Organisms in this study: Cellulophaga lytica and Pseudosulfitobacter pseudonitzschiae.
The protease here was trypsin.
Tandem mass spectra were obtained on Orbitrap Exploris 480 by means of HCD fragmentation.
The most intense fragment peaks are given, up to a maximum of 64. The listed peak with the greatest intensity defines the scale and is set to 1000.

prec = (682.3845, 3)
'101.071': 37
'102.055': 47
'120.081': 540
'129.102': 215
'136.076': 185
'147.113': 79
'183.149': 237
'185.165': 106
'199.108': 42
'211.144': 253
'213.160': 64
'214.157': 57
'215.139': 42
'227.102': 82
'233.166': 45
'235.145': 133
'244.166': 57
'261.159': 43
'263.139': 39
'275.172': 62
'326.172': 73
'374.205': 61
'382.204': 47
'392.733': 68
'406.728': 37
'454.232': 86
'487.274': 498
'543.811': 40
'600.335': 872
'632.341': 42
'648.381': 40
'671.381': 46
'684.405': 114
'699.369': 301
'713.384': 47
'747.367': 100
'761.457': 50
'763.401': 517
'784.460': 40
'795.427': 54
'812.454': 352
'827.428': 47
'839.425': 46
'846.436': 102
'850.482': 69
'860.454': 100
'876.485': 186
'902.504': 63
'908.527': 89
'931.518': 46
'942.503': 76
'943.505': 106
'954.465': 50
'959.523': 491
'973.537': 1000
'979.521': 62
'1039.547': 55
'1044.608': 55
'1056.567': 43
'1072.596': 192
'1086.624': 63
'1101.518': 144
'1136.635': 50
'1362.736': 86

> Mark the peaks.
147.113 = y1 | 275.172 = y2 | 600.335 = y5 | 763.401 = y6 | 382.204 = y6++ | 876.485 = y7 | 973.537 = y8 | 487.274 = y8++ | 1086.624 = y9 | 543.811 = y9++ | 795.427 = y13++ | 213.160 = b2 | 699.369 = b6 | 812.454 = b7 | 406.728 = b7++ | 959.523 = b8 | 129.102 = y1-H2O | 850.482 = y14-H2O++ | 942.503 = b8-NH3 | 185.165 = a2 | 784.460 = a7 | 183.149 = int LP-CO | 199.108 = int PE-CO | 211.144 = int LP | 227.102 = int PE | 233.166 = int IF-CO | 261.159 = int IF | 326.172 = int PEV | 374.205 = int PLY | 454.232 = int PEVQ | 101.071 = Q immonium | 102.055 = E immonium | 120.081 = F immonium | 136.076 = Y immonium

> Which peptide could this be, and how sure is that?
VIDKNEIFLPLYPEVQK
Confidence: 0.99
Other contenders: -

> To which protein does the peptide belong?
Amidase (Celly_0477, F0R9J0, Cellulophaga lytica), residues 70 to 86.

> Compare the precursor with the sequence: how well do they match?
We calculate m/z 682.3821, so the error is +3.5 ppm.

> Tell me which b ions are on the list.
b2, b6, b7 and b8.